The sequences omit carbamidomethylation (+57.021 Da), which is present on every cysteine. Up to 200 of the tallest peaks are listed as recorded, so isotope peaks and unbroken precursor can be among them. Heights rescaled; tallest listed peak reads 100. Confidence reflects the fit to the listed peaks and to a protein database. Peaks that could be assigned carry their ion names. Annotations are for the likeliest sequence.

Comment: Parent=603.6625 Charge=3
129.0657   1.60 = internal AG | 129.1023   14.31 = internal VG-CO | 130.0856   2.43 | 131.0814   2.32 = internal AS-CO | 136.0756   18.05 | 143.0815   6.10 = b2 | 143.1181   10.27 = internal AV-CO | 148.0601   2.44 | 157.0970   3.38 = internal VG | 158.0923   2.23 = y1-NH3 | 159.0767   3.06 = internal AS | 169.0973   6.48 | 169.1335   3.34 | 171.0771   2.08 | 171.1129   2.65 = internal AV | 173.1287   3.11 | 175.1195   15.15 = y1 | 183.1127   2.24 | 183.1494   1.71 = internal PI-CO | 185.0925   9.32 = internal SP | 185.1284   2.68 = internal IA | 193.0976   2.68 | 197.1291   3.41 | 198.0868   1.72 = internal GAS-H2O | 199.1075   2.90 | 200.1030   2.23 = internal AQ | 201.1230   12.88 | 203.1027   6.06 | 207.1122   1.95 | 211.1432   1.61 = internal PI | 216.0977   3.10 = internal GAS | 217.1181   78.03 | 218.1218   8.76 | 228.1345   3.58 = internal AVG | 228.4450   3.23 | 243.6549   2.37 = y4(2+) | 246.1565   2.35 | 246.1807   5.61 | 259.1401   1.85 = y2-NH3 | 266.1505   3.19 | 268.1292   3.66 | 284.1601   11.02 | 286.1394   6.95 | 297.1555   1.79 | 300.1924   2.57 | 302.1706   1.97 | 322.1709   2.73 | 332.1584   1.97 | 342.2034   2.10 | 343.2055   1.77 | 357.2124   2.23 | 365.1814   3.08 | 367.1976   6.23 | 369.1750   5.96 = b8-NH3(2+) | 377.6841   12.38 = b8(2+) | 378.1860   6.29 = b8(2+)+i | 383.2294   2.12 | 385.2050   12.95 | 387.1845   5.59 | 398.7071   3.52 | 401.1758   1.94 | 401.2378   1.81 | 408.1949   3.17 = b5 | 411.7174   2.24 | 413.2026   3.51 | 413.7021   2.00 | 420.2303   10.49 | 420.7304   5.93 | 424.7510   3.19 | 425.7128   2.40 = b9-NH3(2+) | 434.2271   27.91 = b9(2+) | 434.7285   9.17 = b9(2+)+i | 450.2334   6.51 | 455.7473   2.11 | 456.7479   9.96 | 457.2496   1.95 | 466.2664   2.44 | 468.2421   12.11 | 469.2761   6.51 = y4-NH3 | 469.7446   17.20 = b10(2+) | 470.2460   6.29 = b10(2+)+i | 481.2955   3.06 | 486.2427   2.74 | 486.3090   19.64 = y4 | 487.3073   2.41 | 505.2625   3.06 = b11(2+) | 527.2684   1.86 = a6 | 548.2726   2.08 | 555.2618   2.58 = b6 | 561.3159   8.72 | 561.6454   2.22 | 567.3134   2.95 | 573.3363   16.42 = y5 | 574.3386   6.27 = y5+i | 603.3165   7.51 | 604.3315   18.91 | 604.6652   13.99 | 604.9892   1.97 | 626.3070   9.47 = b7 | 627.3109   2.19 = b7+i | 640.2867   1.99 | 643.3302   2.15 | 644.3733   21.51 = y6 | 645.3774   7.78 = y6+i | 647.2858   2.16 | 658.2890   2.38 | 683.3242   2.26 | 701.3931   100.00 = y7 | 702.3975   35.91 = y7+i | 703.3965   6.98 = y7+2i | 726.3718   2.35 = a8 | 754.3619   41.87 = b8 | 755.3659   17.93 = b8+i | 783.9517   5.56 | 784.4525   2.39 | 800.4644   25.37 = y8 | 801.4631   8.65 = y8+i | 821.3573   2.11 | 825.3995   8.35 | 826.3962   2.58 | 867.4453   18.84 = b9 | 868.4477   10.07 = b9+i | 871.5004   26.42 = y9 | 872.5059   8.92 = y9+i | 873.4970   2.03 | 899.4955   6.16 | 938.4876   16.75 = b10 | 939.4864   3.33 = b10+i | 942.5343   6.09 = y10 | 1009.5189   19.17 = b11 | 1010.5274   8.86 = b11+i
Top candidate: AAAGHFAQIAAVGASPITR
Assignment confidence: 99%
PTMs: none
Monoisotopic mass: 1807.9693 Da
Precursor mass error: -2.0 ppm
Matched intensity: 60%
Bonds covered: 13 of 18
Organism: Caulobacter vibrioides
Observed mass: 1807.966 Da
Peptide ends: one end was not made by the enzyme
Order taken from the database: A3-H5, P16-T18

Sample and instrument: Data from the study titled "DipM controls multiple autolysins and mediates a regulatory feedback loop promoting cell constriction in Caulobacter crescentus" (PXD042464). Material from Caulobacter vibrioides was analysed. Protein cleavage by trypsin. Data were collected with HCD fragmentation on Q Exactive Plus.